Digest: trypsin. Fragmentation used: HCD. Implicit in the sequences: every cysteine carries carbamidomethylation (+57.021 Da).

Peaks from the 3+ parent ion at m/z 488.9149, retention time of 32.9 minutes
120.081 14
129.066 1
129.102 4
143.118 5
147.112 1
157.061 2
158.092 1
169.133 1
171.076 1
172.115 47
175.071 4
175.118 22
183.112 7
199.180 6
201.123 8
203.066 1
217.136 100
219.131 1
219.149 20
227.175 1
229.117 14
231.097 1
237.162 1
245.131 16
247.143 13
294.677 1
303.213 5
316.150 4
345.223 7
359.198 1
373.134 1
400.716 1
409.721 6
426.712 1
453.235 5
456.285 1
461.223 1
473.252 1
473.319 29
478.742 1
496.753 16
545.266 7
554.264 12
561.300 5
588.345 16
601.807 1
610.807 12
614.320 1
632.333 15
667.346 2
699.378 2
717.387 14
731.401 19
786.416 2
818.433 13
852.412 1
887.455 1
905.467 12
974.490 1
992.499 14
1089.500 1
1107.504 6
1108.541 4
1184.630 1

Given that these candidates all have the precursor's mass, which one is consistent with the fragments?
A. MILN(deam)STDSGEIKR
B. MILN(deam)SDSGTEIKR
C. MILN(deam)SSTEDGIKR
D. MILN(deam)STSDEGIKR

Option: C; peptide: MILN(deam)SSTEDGIKR.

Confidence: 0.99
Peak annotations:
175.12,y1
303.21,y2
473.32,y4
237.16,y4^2
588.35,y5
294.68,y5^2
717.39,y6
359.20,y6^2
818.43,y7
409.72,y7^2
905.47,y8
453.24,y8^2
992.50,y9
496.75,y9^2
554.26,y10^2
610.81,y11^2
667.35,y12^2
245.13,b2
158.09,y1-17
699.38,y6-18
400.72,y7-18^2
887.46,y8-18
974.49,y9-18
545.27,y10-18^2
601.81,y11-18^2
217.14,a2
157.06,int SS-18
175.07,int SS
199.18,int IL-28
201.12,int LN(deam)-28
203.07,int N(deam)S
227.18,int IL
229.12,int LN(deam)
231.10,int TE
316.15,int LN(deam)S